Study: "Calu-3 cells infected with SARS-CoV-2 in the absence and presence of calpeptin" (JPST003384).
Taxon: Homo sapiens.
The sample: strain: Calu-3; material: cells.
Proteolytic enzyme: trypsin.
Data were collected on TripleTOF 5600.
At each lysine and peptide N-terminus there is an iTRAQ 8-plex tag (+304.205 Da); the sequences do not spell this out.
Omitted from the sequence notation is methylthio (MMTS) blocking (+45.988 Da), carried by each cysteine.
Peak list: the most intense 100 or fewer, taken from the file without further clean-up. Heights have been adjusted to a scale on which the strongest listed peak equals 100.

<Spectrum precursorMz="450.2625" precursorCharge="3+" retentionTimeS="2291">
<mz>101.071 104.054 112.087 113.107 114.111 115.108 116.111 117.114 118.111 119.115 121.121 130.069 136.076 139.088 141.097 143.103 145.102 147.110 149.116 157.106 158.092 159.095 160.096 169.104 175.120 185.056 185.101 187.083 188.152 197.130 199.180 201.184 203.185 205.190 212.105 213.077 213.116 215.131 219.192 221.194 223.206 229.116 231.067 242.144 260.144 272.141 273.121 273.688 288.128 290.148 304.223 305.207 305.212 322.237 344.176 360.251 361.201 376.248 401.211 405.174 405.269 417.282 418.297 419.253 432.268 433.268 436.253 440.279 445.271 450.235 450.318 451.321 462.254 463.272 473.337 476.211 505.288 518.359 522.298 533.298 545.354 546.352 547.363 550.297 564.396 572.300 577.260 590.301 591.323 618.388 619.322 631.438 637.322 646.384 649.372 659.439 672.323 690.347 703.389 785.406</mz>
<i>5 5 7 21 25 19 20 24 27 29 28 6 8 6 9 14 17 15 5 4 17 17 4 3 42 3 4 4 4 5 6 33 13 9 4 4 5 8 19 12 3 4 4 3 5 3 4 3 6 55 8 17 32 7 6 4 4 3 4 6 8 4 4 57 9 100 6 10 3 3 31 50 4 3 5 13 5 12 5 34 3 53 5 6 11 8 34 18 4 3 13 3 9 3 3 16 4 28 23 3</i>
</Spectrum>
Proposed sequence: QLLLTADDR
Match confidence: 99%
PTMs: only the fixed ones; Calculated mass: 1347.7665 Da; Precursor error: -0.6 ppm; Matched intensity: 49%; Backbone bonds with an ion: 8 of 8; Protein's organism: Homo sapiens; Precursor neutral mass: 1347.766 Da
Peak annotations: immonium Q = 101.071, immonium R-NH3 = 112.087, reporter ion = 113.107, reporter ion = 114.111, reporter ion = 115.108, reporter ion = 116.111, reporter ion = 117.114, reporter ion = 118.111, reporter ion = 119.115, reporter ion = 121.121, y1-NH3 = 158.092, y1 = 175.120, y2-H2O = 272.141, y2-NH3 = 273.121, y2 = 290.148, tag ion = 305.212, y3 = 405.174, a1 = 405.269, b1 = 433.268, y4 = 476.211, a2 = 518.359, b2 = 546.352, y5 = 577.260, a3 = 631.438, b3 = 659.439, y6-H2O = 672.323, y6 = 690.347, y7-H2O = 785.406